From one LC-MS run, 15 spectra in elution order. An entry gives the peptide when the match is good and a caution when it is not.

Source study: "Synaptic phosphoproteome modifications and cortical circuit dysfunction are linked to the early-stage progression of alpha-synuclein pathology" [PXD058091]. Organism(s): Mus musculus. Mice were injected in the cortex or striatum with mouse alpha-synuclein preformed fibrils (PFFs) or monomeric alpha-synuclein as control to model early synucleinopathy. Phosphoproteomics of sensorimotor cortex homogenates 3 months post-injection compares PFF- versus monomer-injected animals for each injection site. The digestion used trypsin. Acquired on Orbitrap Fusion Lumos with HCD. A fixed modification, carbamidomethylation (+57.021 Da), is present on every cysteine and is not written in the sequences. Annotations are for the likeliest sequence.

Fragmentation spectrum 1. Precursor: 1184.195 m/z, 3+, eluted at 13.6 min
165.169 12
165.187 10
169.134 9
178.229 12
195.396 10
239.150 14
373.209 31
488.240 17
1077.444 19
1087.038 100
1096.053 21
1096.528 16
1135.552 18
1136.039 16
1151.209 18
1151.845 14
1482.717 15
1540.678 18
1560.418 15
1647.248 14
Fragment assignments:
- y(3) +PEK, 373.21
- y(4) +D, 488.24
- b(20)²⁺, 1096.05
- b(20)-H2O²⁺, 1087.04
Sequences that fit:
- KPQKPVKEEQSGPVDEKGNDSDGEAES(ph)DDPEK picked at isotope +2 (prob. 25%)
- KPQKPVKEEQS(ph)GPVDEKGNDSDGEAESDDPEK picked at isotope +2 (prob. 20%)
- KPQKPVKEEQSGPVDEKGNDS(ph)DGEAESDDPEK picked at isotope +2 (prob. 15%)
Localization is not certain.

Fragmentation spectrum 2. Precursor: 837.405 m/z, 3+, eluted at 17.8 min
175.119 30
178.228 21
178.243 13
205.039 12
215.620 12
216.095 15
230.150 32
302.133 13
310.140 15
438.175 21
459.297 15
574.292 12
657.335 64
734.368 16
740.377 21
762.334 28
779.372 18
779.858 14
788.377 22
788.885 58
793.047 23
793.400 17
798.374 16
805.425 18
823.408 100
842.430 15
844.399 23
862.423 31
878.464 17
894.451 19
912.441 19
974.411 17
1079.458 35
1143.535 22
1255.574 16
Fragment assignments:
- y(1) +R, 175.12
- y(5), 657.34
- b(2) +KT, 230.15
- b(8), 734.37
- b(9) +Q, 862.42
- y(7)-H3PO4, 823.41
- y(8)-H3PO4, 894.45
- y(8)-H2O, 974.41
Sequences that fit:
- KTGTSGTTQPETVTKAPS(ph)PEQQR picked at isotope +1 (prob. 80%)

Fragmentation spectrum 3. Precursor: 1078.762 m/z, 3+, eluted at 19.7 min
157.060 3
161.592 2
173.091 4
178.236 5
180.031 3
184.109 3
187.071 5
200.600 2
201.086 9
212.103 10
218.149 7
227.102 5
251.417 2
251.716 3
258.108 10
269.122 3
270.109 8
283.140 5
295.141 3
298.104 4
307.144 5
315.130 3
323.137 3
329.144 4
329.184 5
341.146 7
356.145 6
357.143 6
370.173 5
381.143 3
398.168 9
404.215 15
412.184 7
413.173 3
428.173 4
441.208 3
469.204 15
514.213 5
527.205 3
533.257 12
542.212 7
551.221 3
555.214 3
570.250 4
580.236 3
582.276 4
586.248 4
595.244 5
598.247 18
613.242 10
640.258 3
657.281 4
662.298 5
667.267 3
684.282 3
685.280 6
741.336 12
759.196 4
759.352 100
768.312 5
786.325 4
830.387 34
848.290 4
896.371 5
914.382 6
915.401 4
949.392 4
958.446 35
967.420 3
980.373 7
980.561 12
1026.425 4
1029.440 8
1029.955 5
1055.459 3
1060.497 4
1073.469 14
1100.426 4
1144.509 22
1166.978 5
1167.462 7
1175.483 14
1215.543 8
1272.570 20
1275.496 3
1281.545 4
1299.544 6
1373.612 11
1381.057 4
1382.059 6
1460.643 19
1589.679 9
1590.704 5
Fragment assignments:
- y(2) +CK, 307.14
- y(4) +FQ, 582.28
- b(2) +AE, 201.09
- b(6), 586.25
- b(7) +A, 657.28
- b(8) +E, 786.33
- b(21)²⁺, 1055.46
- y(8)-H3PO4, 1026.43
- y(9)-H3PO4²⁺, 542.21
- y(21)-H3PO4²⁺, 1175.48
- y(25)-H3PO4²⁺, 1381.06
- b(3)-H2O, 270.11
- b(4)-H2O, 357.14
- b(7)-NH3, 640.26
- b(8)-H2O, 768.31
- a(2), 173.09
Sequences that fit:
- AESSPNAEPSDEGNSREHSAGS(ph)CTNFQCK picked at isotope +1 (prob. 40%)
- AESSPNAEPSDEGNSREHSAGSCT(ph)NFQCK picked at isotope +1 (prob. 25%)
- AESSPNAEPSDEGNSREHS(ph)AGSCTNFQCK picked at isotope +1 (prob. 15%)
Localization is not certain.

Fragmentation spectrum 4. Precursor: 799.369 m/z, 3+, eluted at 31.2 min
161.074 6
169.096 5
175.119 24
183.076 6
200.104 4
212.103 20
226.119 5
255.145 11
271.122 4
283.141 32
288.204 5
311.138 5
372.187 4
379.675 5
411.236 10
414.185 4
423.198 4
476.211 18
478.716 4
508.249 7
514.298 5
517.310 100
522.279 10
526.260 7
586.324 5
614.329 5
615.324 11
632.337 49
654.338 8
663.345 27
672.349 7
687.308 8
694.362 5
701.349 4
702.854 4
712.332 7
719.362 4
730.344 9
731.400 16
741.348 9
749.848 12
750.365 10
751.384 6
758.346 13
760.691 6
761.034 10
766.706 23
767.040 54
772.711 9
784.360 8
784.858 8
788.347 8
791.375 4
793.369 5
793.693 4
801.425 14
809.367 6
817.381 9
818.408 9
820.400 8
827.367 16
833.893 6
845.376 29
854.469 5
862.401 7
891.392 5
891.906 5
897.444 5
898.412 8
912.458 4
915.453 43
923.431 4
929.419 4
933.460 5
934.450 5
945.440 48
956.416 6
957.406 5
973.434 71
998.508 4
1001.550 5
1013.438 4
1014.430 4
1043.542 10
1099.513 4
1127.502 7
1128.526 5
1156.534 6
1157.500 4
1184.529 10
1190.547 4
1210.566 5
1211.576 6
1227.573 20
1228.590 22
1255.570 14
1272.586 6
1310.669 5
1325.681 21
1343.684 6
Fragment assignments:
- y(1) +R, 175.12
- y(5), 517.31
- y(6) +N(deam), 632.34
- y(7) +V, 731.40
- y(8) +S(ph), 898.41
- y(9) +D, 1013.44
- y(14)²⁺, 712.33
- b(4), 476.21
- b(6) +PN, 687.31
- b(7) +A, 758.35
- b(7)²⁺, 379.68
- b(8) +S, 845.38
- b(9) +Q, 973.43
- b(11) +PG, 1127.50
- b(12) +G, 1184.53
- b(13) +A, 1255.57
- b(15)²⁺ +KD, 749.85
- y(6)-H2O, 614.33
- y(9)-H3PO4, 915.45
- y(10)-H3PO4, 1043.54
- y(10)-H3PO4²⁺, 522.28
- y(14)-H3PO4, 1325.68
- y(14)-H3PO4²⁺, 663.35
- b(8)-H2O, 827.37
- b(8)-H2O²⁺, 414.19
- b(9)-NH3, 956.42
- b(16)-H3PO4²⁺, 784.36
- b(17)-H3PO4²⁺, 833.89
- a(2), 161.07
- a(7), 730.34
- a(8), 817.38
- a(9), 945.44
- a(11), 1099.51
- a(12), 1156.53
- a(13), 1227.57
- prec-H3PO4³⁺, 766.71
- prec-H2O³⁺, 793.37
- prec-NH3³⁺, 793.69
- internal PN, 212.10
- internal QP, 226.12
- internal PNA, 283.14
- internal GAKD, 372.19
- internal PGGAK, 411.24
- internal PGGAKD, 526.26
- prec-H3PO4³⁺ M+1, 767.04
- b(16)-H3PO4²⁺ M+1, 784.86
Sequences that fit:
- GMMRPNASQPGGAKDS(ph)VN(deam)GTLAR (prob. 90%)
Explained intensity: 71%

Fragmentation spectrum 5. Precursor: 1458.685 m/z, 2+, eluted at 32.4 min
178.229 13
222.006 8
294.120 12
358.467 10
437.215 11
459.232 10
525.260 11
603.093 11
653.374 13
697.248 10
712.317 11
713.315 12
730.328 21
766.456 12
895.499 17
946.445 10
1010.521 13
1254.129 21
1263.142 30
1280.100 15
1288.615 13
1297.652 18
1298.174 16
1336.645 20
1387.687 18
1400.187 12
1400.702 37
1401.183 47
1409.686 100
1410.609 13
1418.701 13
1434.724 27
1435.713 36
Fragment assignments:
- y(5), 653.37
- y(6) +L, 766.46
- y(7) +E, 895.50
- y(8) +D, 1010.52
- y(12), 1434.72
- y(22)-NH3²⁺, 1254.13
- b(3)-H3PO4, 294.12
- b(7)-H3PO4, 730.33
- internal PTHT, 437.22
Sequences that fit:
- SHS(ph)PTHTPTPETKPPTEDELHQQIK picked at isotope +1 (prob. 45%)
- S(ph)HSPTHTPTPETKPPTEDELHQQIK picked at isotope +1 (prob. 25%)
- SHSPTHT(ph)PTPETKPPTEDELHQQIK picked at isotope +1 (prob. 10%)
- SHSPTHTPTPET(ph)KPPTEDELHQQIK picked at isotope +1 (prob. 10%)
Localization is not certain.

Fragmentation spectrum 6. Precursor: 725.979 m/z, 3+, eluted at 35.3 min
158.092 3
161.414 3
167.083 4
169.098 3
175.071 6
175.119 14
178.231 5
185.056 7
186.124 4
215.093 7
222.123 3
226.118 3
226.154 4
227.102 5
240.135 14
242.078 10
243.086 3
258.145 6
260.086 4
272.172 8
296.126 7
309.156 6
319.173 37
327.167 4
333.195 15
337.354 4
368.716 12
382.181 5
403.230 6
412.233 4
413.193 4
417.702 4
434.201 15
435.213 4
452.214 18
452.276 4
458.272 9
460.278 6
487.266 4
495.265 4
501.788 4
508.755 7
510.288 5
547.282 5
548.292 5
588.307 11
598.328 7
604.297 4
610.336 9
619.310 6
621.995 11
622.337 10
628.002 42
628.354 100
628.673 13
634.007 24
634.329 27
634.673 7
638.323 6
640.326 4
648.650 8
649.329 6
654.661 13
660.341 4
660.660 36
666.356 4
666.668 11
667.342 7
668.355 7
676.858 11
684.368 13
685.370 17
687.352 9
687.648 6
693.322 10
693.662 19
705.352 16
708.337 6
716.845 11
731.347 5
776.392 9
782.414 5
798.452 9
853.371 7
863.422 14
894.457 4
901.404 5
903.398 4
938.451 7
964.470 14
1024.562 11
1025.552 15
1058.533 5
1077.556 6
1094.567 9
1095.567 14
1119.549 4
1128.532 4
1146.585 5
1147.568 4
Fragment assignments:
- y(1) +R, 175.12
- y(3) +GS, 319.17
- y(4) +D, 434.20
- y(5) +I, 547.28
- y(7) +AS, 705.35
- y(8) +A, 776.39
- y(9) +S, 863.42
- y(10) +T, 964.47
- y(11) +L, 1077.56
- y(1)-NH3, 158.09
- y(12)-H3PO4, 1146.59
- b(6)-H3PO4²⁺, 382.18
- b(7)-H3PO4²⁺, 417.70
- prec-H3PO4³⁺, 693.32
- prec-H3PO4³⁺ M+1, 693.66
Sequences that fit:
- LS(ph)RS(ph)RTAS(ph)LTSAASIDGSR (prob. 35%)
- LS(ph)RSRT(ph)AS(ph)LTSAASIDGSR (prob. 30%)
- LSRS(ph)RT(ph)AS(ph)LTSAASIDGSR (prob. 30%)
Localization is not certain.

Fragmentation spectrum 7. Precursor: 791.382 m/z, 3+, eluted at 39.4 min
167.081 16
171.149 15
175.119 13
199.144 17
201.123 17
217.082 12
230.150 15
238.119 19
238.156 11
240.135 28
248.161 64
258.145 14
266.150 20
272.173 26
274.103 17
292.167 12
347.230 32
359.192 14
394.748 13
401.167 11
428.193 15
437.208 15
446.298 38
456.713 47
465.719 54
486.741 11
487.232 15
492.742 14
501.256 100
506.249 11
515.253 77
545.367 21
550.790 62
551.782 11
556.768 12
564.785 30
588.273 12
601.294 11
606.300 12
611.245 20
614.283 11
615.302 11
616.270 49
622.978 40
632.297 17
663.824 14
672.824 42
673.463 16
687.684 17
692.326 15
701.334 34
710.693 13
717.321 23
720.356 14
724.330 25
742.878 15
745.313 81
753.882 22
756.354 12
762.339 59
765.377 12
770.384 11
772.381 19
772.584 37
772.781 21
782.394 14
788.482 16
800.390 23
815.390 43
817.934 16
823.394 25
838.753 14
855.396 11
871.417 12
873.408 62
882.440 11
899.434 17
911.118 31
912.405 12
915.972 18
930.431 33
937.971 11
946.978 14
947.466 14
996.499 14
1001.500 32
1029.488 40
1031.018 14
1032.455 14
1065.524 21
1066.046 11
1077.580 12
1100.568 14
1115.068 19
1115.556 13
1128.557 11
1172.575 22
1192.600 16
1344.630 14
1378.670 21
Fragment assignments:
- y(1) +R, 175.12
- y(2) +P, 272.17
- y(12), 1344.63
- y(12)²⁺, 672.82
- b(3) +GSI, 258.15
- b(8), 873.41
- b(8)²⁺, 437.21
- b(9) +G, 930.43
- b(9)²⁺, 465.72
- b(12)²⁺ +PLA, 606.30
- b(3)-H2O, 240.14
- b(8)-H2O, 855.40
- b(9)-H2O²⁺, 456.71
- a(3), 230.15
- internal YHSV, 487.23
Sequences that fit:
- GSIYHSVEGPLAVHGEGIT(ph)DPR picked at isotope +1 (prob. 50%)

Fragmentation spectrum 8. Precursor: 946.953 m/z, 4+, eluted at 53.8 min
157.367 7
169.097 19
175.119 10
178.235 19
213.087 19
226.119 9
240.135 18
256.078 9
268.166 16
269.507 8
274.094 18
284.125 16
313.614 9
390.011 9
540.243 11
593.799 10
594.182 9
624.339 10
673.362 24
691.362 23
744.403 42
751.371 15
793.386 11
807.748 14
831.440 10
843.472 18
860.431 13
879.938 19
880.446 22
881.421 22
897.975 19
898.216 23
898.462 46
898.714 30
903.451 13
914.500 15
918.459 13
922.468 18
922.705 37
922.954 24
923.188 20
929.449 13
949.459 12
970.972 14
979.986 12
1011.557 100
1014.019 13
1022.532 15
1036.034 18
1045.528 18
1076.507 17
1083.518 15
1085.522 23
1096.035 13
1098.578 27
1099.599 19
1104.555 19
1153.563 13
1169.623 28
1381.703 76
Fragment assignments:
- y(1) +R, 175.12
- y(7), 673.36
- y(8) +A, 744.40
- y(9) +V, 843.47
- y(10) +A, 914.50
- y(11) +P, 1011.56
- y(12) +S, 1098.58
- y(13) +A, 1169.62
- y(15) +PD, 1381.70
- y(15)²⁺, 691.36
- b(8), 949.46
- y(16)-NH3²⁺, 751.37
- y(23)-H2O²⁺, 1083.52
- b(6)-H3PO4, 624.34
- b(21)-H3PO4²⁺, 1153.56
- prec-H3PO4⁴⁺, 922.47
- internal PAV, 268.17
- internal PDA, 284.13
Sequences that fit:
- S(ph)PLRTSINS(ph)LRSEHTN(deam)GAALHPDASPAVAGSPAVSR (prob. 65%)
- S(ph)PLRTSIN(deam)S(ph)LRSEHTNGAALHPDASPAVAGSPAVSR (prob. 5%)

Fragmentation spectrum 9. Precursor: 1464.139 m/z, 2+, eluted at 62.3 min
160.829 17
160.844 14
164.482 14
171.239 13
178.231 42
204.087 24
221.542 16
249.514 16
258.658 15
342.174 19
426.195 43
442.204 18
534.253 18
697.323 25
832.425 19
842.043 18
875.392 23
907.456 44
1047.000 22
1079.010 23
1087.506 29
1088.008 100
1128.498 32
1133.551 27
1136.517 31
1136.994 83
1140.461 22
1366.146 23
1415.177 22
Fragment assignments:
- y(5), 534.25
- y(6) +Y, 697.32
- y(8) +PI, 907.46
- y(10) +PE, 1133.55
- y(20)-H2O²⁺, 1136.52
- y(20)-NH3²⁺, 1136.99
- b(5)-H3PO4, 426.20
Sequences that fit:
- T(ph)GDLGIPPNPEDRSPS(ph)PEPIYNSEGK picked at isotope +1 (prob. 20%)
- T(ph)GDLGIPPNPEDRS(ph)PSPEPIYNSEGK picked at isotope +1 (prob. 20%)
- TGDLGIPPNPEDRS(ph)PS(ph)PEPIYNSEGK picked at isotope +1 (prob. 20%)
Localization is not certain.

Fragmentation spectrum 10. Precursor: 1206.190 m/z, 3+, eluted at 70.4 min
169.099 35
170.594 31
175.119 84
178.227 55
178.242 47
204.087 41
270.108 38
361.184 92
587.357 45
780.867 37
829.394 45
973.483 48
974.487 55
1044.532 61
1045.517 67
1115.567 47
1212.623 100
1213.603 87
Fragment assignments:
- y(1) +R, 175.12
- y(3) +GE, 361.18
- y(5) +LL, 587.36
- y(8) +EEQ, 973.48
- y(9) +A, 1044.53
- y(10) +A, 1115.57
- y(11) +P, 1212.62
- internal PA, 169.10
- internal DGP, 270.11
- y(8) M+1, 974.49
Sequences that fit:
- VDGPDVALKDSDQVAQS(ph)DGEES(ph)PAAEEQLLGER picked at isotope +2 (prob. 25%)
- VDGPDVALKDS(ph)DQVAQSDGEES(ph)PAAEEQLLGER picked at isotope +2 (prob. 20%)
- VDGPDVALKDS(ph)DQVAQS(ph)DGEESPAAEEQLLGER picked at isotope +2 (prob. 10%)
Localization is not certain.

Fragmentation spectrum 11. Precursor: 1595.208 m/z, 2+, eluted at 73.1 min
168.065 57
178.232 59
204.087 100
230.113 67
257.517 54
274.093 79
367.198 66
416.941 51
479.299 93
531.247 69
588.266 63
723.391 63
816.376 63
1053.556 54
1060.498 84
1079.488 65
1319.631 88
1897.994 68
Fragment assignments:
- y(4), 479.30
- b(5), 531.25
- b(6) +G, 588.27
- b(8) +LD, 816.38
- y(12)-H3PO4, 1319.63
- b(10)-H2O, 1060.50
- internal AGT, 230.11
Sequences that fit:
- TEATQGLDYVPSAGTIS(ph)PTSS(ph)LEEDKGFK picked at isotope +1 (prob. 20%)
- TEATQGLDYVPSAGTIS(ph)PTS(ph)SLEEDKGFK picked at isotope +1 (prob. 15%)
- TEATQGLDYVPSAGTIS(ph)PT(ph)SSLEEDKGFK picked at isotope +1 (prob. 10%)
Localization is not certain.

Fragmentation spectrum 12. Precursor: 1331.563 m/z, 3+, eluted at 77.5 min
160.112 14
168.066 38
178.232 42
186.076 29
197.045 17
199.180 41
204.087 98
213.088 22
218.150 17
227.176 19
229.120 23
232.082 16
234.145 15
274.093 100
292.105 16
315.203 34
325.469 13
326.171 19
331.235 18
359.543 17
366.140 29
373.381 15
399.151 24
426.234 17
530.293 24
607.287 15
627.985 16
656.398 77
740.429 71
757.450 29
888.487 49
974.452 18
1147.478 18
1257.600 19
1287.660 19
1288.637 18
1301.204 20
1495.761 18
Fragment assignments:
- y(2) +AK, 218.15
- y(3) +L, 331.24
- y(6) +PDI, 656.40
- y(7) +T, 757.45
- y(8) +M, 888.49
- y(12), 1287.66
- b(2) +ID, 229.12
- internal PDI, 326.17
Sequences that fit:
- IDEPNT(ph)PYHNM(ox)IGDDEDAYSDSEGNEVMTPDILAK picked at isotope +1 (prob. 35%)
- IDEPNTPYHNM(ox)IGDDEDAYS(ph)DSEGNEVMTPDILAK picked at isotope +1 (prob. 10%)
- IDEPNTPYHNM(ox)IGDDEDAYSDS(ph)EGNEVMTPDILAK picked at isotope +1 (prob. 5%)
Localization is not certain.

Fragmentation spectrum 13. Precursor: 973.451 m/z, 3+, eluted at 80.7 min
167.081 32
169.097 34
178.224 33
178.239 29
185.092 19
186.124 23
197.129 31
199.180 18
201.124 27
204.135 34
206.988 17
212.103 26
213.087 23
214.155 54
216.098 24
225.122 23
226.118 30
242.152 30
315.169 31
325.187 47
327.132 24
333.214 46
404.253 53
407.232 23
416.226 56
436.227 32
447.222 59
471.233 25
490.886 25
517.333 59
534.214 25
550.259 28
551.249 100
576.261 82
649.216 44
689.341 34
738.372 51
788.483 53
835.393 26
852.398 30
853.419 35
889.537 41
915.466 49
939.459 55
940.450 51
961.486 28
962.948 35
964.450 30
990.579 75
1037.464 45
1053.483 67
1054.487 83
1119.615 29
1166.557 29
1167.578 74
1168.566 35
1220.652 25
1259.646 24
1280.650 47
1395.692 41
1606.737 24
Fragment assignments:
- y(3) +SVK, 333.21
- y(4) +A, 404.25
- y(5) +L, 517.33
- y(8) +SAI, 788.48
- y(9) +T, 889.54
- y(10) +T, 990.58
- y(11) +E, 1119.62
- y(12) +T, 1220.65
- y(24)-NH3²⁺, 1166.56
- b(6)-NH3, 649.22
- b(8)-H3PO4, 738.37
- prec-H3PO4³⁺, 940.45
Sequences that fit:
- NSSLS(ph)PGLNTSNGDGSETETTSAILASVK picked at isotope +1 (prob. 70%)
- NSS(ph)LSPGLNTSNGDGSETETTSAILASVK picked at isotope +1 (prob. 10%)
- NS(ph)SLSPGLNTSNGDGSETETTSAILASVK picked at isotope +1 (prob. 5%)
Localization is not certain.

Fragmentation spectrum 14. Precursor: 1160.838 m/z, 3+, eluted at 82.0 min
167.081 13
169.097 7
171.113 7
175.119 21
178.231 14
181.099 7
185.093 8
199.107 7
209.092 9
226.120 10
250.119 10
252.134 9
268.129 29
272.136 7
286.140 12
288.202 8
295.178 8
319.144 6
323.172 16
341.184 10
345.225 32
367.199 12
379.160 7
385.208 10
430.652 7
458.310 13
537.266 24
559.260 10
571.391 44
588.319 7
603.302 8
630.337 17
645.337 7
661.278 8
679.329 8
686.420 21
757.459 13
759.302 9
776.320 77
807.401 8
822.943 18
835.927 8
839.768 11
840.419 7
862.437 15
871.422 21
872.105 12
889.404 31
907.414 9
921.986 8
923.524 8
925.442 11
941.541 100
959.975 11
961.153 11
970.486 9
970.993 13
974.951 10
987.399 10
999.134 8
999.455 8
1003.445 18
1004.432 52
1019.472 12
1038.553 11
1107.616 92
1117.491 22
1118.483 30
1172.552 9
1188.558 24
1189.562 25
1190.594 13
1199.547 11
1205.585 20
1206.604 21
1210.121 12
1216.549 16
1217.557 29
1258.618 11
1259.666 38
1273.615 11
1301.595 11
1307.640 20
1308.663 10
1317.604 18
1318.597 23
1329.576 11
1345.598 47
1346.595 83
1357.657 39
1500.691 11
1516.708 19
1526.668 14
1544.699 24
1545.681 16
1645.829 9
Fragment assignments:
- y(1) +R, 175.12
- y(2) +L, 288.20
- y(3) +G, 345.23
- y(4) +L, 458.31
- y(5) +L, 571.39
- y(6) +D, 686.42
- y(7) +A, 757.46
- y(9) +PS, 941.54
- y(11) +PS(ph), 1205.59
- y(11)²⁺, 603.30
- b(2) +RD, 272.14
- b(7), 776.32
- b(8) +I, 889.40
- b(9) +N, 1003.45
- b(11) +GG, 1117.49
- b(12) +V, 1216.55
- b(13) +E, 1345.60
- y(9)-H2O, 923.52
- y(11)-H3PO4, 1107.62
- y(11)-NH3, 1188.56
- y(19)-H3PO4²⁺, 1019.47
- y(29)-H2O²⁺, 1545.68
- b(7)-NH3, 759.30
- b(12)-NH3, 1199.55
- b(15)-NH3, 1526.67
- a(13), 1317.60
- internal GVE-H2O, 268.13
- internal GVE, 286.14
- internal PSTV, 385.21
- y(11)-NH3 M+1, 1189.56
- a(13) M+1, 1318.60
Sequences that fit:
- RDTSSNDINGGVEPTPSTVS(ph)T(ph)PS(ph)PSADLLGLR (prob. 25%)
- RDTSSNDINGGVEPT(ph)PSTVST(ph)PS(ph)PSADLLGLR (prob. 20%)
- RDTSSNDINGGVEPTPS(ph)TVST(ph)PS(ph)PSADLLGLR (prob. 10%)
- RDTSSNDINGGVEPTPST(ph)VST(ph)PS(ph)PSADLLGLR (prob. 10%)
Localization is not certain.

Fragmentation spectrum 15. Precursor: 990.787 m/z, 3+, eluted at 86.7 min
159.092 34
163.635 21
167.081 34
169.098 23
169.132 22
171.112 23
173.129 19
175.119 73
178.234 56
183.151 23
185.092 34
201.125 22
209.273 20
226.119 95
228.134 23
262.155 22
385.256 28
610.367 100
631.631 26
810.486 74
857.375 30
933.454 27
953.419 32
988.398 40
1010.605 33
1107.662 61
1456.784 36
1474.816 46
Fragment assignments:
- y(1) +R, 175.12
- y(3) +PL, 385.26
- y(5) +PQ, 610.37
- y(7) +SL, 810.49
- y(9) +SL, 1010.61
- y(10) +P, 1107.66
- b(9), 988.40
- y(14)-H3PO4, 1474.82
- internal PS-H2O, 167.08
- internal SL-CO, 173.13
- internal PS, 185.09
- internal SL, 201.13
- internal PQ, 226.12
- Imm-W, 159.09
Sequences that fit:
- WQDPSADGMPSPQPSS(ph)NPSLSLPQPLR picked at isotope +1 (prob. 45%)
- WQDPSADGMPSPQPS(ph)SNPSLSLPQPLR picked at isotope +1 (prob. 35%)
Localization is not certain.